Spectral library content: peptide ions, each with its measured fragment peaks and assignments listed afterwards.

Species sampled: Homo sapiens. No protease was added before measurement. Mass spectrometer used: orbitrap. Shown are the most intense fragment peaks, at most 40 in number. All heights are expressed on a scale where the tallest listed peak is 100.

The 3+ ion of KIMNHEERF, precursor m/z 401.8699
84.080 100 Imm-K-NH3
86.097 54 Imm-L/I
102.055 7 Imm-E
107.049 14
110.071 70 Imm-H
112.087 12 Imm-R-NH3
113.071 12
120.081 29 Imm-F
129.102 100
136.075 93
182.081 34
182.985 9
185.000 15
198.961 11
217.137 9
226.118 14 y_3++
231.996 13
239.105 12
240.133 16
264.042 18
275.125 10
302.195 8
308.107 18
319.139 24
329.101 23
359.169 12 y_5++
360.828 12
383.847 34
419.993 9
456.199 13
472.290 10
487.249 9
538.250 13 y_8++
543.212 26
561.296 15
580.270 13 y_4
657.260 33
831.383 14 y_6
945.387 11 y_7-NH3
1205.360 9
Certainty: confident, 99%

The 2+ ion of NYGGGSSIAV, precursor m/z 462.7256
72.081 48 Imm-V
74.061 9
84.045 5
84.081 12
86.097 82 Imm-L/I
91.058 12
118.086 48 y_1
120.081 34
129.102 12
136.076 37 Imm-Y
139.124 14
143.118 8
149.044 4
165.055 12
166.086 3
167.055 10
173.128 7 internal SI-CO
175.071 4 internal SS
182.081 17
189.123 42 y_2
201.123 3 internal SI
203.120 6
250.118 25 a_2
278.113 10 b_2
283.129 4
335.134 5 b_3
341.018 9
359.028 100
429.088 25
432.151 5 b_5-NH3
444.149 6
480.751 4
501.174 4
519.184 5 b_6-NH3
570.195 6
587.220 10
588.205 11
605.230 8 b_7-H2O
606.219 7 b_7-NH3
623.240 5 b_7
Certainty: confident, 99%

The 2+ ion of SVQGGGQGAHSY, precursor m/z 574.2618
84.043 15 Imm-Q-NH3
84.082 15
86.097 8
87.056 4
101.072 46 Imm-Q
110.072 16 Imm-H
129.103 42
136.076 5 Imm-Y
159.113 100 a_2
169.061 4
182.082 4 y_1
186.088 8 internal QG
187.108 30 b_2
197.129 4
215.140 8
225.099 5 internal HS
240.135 5
243.135 9
266.125 4 internal GAH
269.113 5 y_2
283.105 4
300.131 8 internal QGGG
315.166 4 b_3
388.163 5 y_3-H2O
406.173 24 y_3
534.230 22 y_5
538.240 4
564.823 10
565.249 8 parent-H2O++
645.267 6 y_6-NH3
652.283 5
676.283 6
719.309 4 y_7
776.330 10 y_8
815.342 6 y_9-H2O
816.334 4 y_9-NH3
833.349 54 y_9
904.508 5
943.399 17 y_10-H2O
944.387 30 y_10-NH3
Certainty: confident, 99%

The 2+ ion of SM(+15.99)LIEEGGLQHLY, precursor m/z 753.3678
110.070 13 Imm-H
129.103 5
136.040 12
136.076 10 Imm-Y
143.082 7
154.050 43
159.092 4
171.076 10 b_2-CH4SO
182.082 9 y_1
199.181 9
200.038 11
202.083 5
218.052 17
235.075 100 b_2
251.150 11 internal HL
284.161 10 b_3-CH4SO
330.149 4 b_3-H2O
331.125 5
348.160 74 b_3
369.260 6
432.226 20 y_3
433.245 10
461.245 7 b_4
493.254 4
606.342 7
642.322 10
733.330 5
735.381 8
737.397 22
751.336 12
787.411 20 y_7
836.425 5
864.420 20
916.455 15 y_8
977.510 8
1027.478 11 y_9-H2O
1045.497 34 y_9
1158.584 27 y_10
1271.668 10 y_11
1272.659 11
Certainty: confident, 99%